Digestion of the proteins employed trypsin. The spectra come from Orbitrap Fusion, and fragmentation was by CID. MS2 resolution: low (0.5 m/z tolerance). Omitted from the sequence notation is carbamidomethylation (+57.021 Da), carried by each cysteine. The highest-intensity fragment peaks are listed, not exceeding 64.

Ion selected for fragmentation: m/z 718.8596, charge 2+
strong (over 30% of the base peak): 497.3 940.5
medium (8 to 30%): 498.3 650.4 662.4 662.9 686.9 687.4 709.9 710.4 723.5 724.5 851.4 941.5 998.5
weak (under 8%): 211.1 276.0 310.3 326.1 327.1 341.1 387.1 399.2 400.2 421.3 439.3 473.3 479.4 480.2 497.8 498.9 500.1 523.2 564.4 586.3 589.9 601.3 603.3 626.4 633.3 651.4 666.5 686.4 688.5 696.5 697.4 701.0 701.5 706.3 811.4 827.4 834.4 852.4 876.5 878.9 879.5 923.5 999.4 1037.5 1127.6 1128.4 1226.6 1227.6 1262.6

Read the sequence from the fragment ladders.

The 2+ precursor at m/z 718.8596 corresponds to a neutral mass of 1435.705 Da.

y series (read from the C-terminus; start 19.018, water plus a proton):
y ion 400.2: +381.2 = a gap, left open
y ion 497.3: +97.1 = P
y ion 626.4: +129.1 = E
y ion 723.5: +97.1 = P
y ion 851.4: +127.9 = K/Q
y ion 998.5: +147.1 = a gap consistent with F, or M(+15.99)
y ion 1127.6: +129.1 = E
y ion 1226.6: +99.0 = V
Intact peptide (MH+) less the final y ion: 210.1 = a gap (could be L/I + P, in either order)

b ladder as read from the N-terminus, with a proton (1.007) as the base:
b2 211.1: +210.1 = a gap (could be L/I + P, in either order)
b3 310.3: +99.2 = V
b4 439.3: +129.0 = E
b5 586.3: +147.0 = a gap consistent with F, or M(+15.99)
b7 811.4: +225.1 = a gap (could be K/Q + P, in either order)
b8 940.5: +129.1 = E
b9 1037.5: +97.0 = P
b ion 1262.6: +225.1 = a gap (could be K/Q + P, in either order)
(MH+ - H2O) less the final b ion: 156.1 = R

Putting the steps together: {210.1}VE{147.0}(K/Q)PEP{225.1}R. This is not a full sequence.

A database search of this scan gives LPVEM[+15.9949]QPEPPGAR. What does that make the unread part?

Gap 210.1 -> LP (210.137)
Gap 147.0 -> M[+15.9949] (147.035)
Gap 225.1 -> PGA (225.111)
Calculated mass 1435.713 Da; observed 1435.705 Da.

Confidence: confident
Peaks accounted for: {"400.2": "y4", "497.3": "y5", "626.4": "y6", "723.5": "y7", "851.4": "y8", "998.5": "y9", "1127.6": "y10", "1226.6": "y11", "662.4": "y12++", "211.1": "b2", "310.3": "b3", "439.3": "b4", "586.3": "b5", "811.4": "b7", "940.5": "b8", "1037.5": "b9", "1262.6": "b12", "480.2": "y5-NH3", "834.4": "y8-NH3", "421.3": "b4-H2O", "697.4": "b6-NH3", "923.5": "b8-NH3", "686.4": "a6", "709.9": "p-H2O++", "724.5": "y7 isotope", "852.4": "y8 isotope", "941.5": "b8 isotope", "999.4": "y9 isotope", "1128.4": "y10 isotope", "1227.6": "y11 isotope"}